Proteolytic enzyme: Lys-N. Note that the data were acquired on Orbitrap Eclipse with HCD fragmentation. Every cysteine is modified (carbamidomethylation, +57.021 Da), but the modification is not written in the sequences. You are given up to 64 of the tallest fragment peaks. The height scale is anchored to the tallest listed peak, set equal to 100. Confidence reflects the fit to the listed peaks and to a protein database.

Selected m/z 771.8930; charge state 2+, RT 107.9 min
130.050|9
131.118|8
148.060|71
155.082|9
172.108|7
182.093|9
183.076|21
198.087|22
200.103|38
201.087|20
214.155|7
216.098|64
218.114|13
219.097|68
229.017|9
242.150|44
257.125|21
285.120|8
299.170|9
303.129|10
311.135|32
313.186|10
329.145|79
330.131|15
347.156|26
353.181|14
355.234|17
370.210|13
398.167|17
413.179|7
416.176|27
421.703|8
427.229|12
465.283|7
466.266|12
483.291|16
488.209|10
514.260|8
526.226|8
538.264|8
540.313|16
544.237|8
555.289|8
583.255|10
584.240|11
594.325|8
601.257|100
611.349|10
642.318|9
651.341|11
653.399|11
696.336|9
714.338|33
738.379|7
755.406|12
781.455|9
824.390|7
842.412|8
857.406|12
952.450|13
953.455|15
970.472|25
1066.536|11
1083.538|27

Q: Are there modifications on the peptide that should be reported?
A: Yes, the following: acetylation on the N-terminus.

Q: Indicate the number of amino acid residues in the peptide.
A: It contains 14 residues.

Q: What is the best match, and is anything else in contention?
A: (+42.01)-ASQSQGIQQLLQAE
Assignment confidence: 99%
Not ruled out: none

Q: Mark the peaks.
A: 130.050 is y1-H2O, 148.060 is y1, 172.108 is QA-CO internal, 183.076 is b2-H2O, 198.087 is SQ-H2O internal, 200.103 is QA internal, 201.087 is b2, 214.155 is IQ-CO internal, 216.098 is SQ internal, 219.097 is y2, 242.150 is IQ internal, 257.125 is QQ internal, 285.120 is SQS-H2O internal, 299.170 is QGI internal, 303.129 is SQS internal, 311.135 is b3-H2O, 313.186 is LQA internal, 329.145 is b3, 330.131 is y3-NH3, 347.156 is y3, 355.234 is QLL internal, 370.210 is IQQ internal, 398.167 is b4-H2O, 416.176 is b4, 427.229 is QGIQ internal, 483.291 is IQQL internal, 526.226 is b5-H2O, 544.237 is b5, 601.257 is b6, 696.336 is b7-H2O, 714.338 is b7, 824.390 is b8-H2O, 952.450 is b9-H2O, 953.455 is b9-H2O M+1, 1083.538 is b10

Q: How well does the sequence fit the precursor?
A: From the calculated m/z, 771.8916, an error of +1.9 ppm follows.

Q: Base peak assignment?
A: The m/z 601.257 peak is b6, meaning the first 6 residues (ASQSQG), charge 1+.

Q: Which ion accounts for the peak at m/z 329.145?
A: The identity of the m/z 329.145 peak is b3: the first 3 residues (ASQ), charge 1+.